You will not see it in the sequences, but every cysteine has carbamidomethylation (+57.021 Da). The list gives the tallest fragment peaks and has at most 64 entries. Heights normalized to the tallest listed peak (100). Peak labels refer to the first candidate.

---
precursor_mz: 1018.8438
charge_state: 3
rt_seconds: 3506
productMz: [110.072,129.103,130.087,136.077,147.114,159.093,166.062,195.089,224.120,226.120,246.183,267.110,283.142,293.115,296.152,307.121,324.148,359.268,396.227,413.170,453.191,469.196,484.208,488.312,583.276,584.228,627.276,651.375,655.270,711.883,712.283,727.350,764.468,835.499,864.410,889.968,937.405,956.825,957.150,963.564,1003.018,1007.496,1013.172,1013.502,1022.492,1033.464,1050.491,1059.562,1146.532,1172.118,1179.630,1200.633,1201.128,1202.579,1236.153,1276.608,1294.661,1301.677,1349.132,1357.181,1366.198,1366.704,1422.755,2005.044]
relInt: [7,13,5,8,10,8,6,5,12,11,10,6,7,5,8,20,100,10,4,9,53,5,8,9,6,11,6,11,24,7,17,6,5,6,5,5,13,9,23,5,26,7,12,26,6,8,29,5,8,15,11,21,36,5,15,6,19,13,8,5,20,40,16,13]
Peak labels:
y1 +K 147.114
y2 +V 246.183
y3 +L 359.268
y4 +E 488.312
y5 +Y 651.375
y6 +L 764.468
y7 +A 835.499
y8 +Q 963.564
y10 +SE 1179.630
y11 +D 1294.661
y12 +K 1422.755
y12^2 711.883
y16^2 889.968
y18 +PE 2005.044
y18^2 1003.018
y19^2 +L 1059.562
y21^2 +PQ 1172.118
y22^2 +G 1200.633
y23^2 +A 1236.153
y24^2 +M 1301.677
y25^2 +E 1366.198
b2 +WH 324.148
b3 +E 453.191
b4 +M 584.228
b5 +A 655.270
b8 +GPQ 937.405
b9 +L 1050.491
b22^2 1202.579
y1-H2O 129.103
y1-NH3 130.087
y25-H2O^2 1357.181
b9-NH3 1033.464
a2 296.152
a5 627.276
a9 1022.492
precursor-NH3^3 1013.172
int PQ 226.120
int HE 267.110
int GPQ 283.142
int YE 293.115
int GPQL 396.227
int PEGE 413.170
int PEGEA 484.208
int PEGEAV 583.276
imm H 110.072
imm Y 136.077
imm W 159.093
precursor-NH3^3 isotope 1013.502
y22^2 isotope 1201.128
y25^2 isotope 1366.704
ID: WHEMAGPQLPEGEAVKDSEQALYELVK (confident, 99%)
Theoretical neutral mass: 3053.4804 Da | Explained intensity: 84% | Source protein: Mesoderm induction early response protein 2 (MIER2, Q8N344) | Location: 250-276 | Measured neutral mass: 3053.510 Da | Order taken from the database: W1-H2, P7-Q8, P10-E11, G12-V15, S18-E19

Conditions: The analysed material came from Homo sapiens. The proteins underwent trypsin digestion. Fragmentation = HCD.